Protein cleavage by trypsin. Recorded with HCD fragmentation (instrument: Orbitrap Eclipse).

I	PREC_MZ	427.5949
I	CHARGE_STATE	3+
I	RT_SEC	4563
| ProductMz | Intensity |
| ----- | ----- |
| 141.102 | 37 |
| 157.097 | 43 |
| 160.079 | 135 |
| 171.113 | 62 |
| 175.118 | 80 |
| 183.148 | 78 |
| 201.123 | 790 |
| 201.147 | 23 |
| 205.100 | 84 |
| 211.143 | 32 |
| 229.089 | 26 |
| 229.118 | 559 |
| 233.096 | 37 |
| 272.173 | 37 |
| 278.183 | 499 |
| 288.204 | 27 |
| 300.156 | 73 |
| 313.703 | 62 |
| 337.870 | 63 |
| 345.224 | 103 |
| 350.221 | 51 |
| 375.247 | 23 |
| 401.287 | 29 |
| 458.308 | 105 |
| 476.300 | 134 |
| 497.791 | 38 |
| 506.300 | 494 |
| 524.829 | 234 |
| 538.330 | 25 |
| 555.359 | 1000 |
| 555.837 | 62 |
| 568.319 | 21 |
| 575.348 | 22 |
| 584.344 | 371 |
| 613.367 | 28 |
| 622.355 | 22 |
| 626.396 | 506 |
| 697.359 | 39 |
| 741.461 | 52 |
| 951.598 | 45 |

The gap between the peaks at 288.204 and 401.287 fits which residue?
The gap equals 113.083 and corresponds to leucine or isoleucine (L/I), which has a residue mass of 113.084.

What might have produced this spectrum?
LGVPIREDLLR, 0.98

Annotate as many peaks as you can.
- 171.113: b(2)
- 175.118: y(1)
- 201.147: y(3)²⁺
- 288.204: y(2)
- 337.870: y(8)³⁺
- 401.287: y(3)
- 497.791: y(8)-NH3²⁺
- 506.300: y(8)²⁺
- 555.837: y(9)²⁺
- 575.348: y(10)-H2O²⁺
- 584.344: y(10)²⁺
Further peaks fit a co-eluting peptide: DLAPLGIR (2+, m/z 427.76): b(2) 229.118, b(3) 300.156, y(3) 345.224, y(4) 458.308, y(5) 555.359, y(6) 626.396